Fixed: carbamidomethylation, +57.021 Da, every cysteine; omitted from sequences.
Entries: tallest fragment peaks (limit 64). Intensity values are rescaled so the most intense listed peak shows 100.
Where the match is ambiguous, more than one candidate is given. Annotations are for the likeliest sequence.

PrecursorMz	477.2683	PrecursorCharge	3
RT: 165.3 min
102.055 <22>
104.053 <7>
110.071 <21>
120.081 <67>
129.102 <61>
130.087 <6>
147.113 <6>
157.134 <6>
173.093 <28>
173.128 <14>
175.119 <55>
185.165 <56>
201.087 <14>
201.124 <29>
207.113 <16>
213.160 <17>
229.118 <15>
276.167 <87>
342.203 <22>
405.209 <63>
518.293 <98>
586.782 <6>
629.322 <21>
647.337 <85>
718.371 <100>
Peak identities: 175.119 (y1 +R), 276.167 (y2 +T), 405.209 (y3 +E), 518.293 (y4 +L), 647.337 (y5 +E), 718.371 (y6 +A), 213.160 (b2 +LV), 342.203 (b3 +E), 629.322 (y5-H2O), 185.165 (a2), 173.093 (internal-AE-CO), 173.128 (internal-SI-CO), 201.087 (internal-AE), 201.124 (internal-SI), 229.118 (internal-VE), 102.055 (imm. E)
Top candidate: LVEVASIAELETR
Confidence: confident, 99%
Close rivals: none close
Chemical formula: C62H108N16O22
Bond coverage: 8 of 12
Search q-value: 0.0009
Precursor neutral mass: 1428.783 Da

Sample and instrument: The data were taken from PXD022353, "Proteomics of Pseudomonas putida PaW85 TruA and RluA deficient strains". Sample: Pseudomonas putida KT2440. Conditions of this sample: strain: PaW85 (KT2440 isogenic); material: whole cells; genotype: rluA deletion; medium: M9 glucose + casamino acids; time: mid-log phase. The proteins underwent trypsin digestion. Spectrometer: LTQ Orbitrap XL.